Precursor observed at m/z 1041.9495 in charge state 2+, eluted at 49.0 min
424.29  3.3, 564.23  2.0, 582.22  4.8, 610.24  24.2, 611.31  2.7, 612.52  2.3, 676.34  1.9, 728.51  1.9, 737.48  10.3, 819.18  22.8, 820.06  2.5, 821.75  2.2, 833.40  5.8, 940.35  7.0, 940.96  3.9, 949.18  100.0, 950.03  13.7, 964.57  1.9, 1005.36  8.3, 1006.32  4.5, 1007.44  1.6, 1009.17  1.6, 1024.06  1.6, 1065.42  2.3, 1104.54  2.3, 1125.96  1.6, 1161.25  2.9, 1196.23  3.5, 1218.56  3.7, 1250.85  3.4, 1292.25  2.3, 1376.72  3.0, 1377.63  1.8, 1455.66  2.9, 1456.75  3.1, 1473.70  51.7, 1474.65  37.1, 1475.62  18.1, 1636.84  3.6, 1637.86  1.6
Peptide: GEPYYPGTNVGN(deam)SYGYSEK (90%)
PTMs: deamidation on N12 | Formula: C93H127N21O34 | Precursor mass error: -0.5 ppm | Share of listed intensity explained: 78% | Bonds covered: 8 of 18 | Stretches of unproven order: G1-E2, P3-Y4, G7-T8, G11-N12, S13-K19
Ions assigned:
* 582.22 = a5
* 610.24 = b5
* 611.31 = b5 isotope
* 737.48 = y14^2+
* 819.18 = y15^2+
* 833.40 = y7
* 949.18 = y17^2+
* 1005.36 = y9
* 1006.32 = y9 isotope
* 1104.54 = y10
* 1218.56 = y11
* 1376.72 = y13
* 1377.63 = y13 isotope
* 1455.66 = y14-H2O
* 1456.75 = y14-NH3
* 1473.70 = y14
* 1474.65 = y14 isotope
* 1636.84 = y15
* 1637.86 = y15 isotope

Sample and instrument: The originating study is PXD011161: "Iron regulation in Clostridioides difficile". The analysed material came from Clostridioides difficile 050-P50-2011. Sample details: material: cells (cytoplasmic proteome); genotype: wild type; treatment: low iron; dose: 0.2 µM iron; time: exponential growth phase; medium: Clostridium difficile minimal medium (CDMM). Proteolysis: trypsin. The instrument in this experiment was LTQ Orbitrap Elite; ions were fragmented by CID. Fragment masses are of low resolution, good to about 0.5 m/z.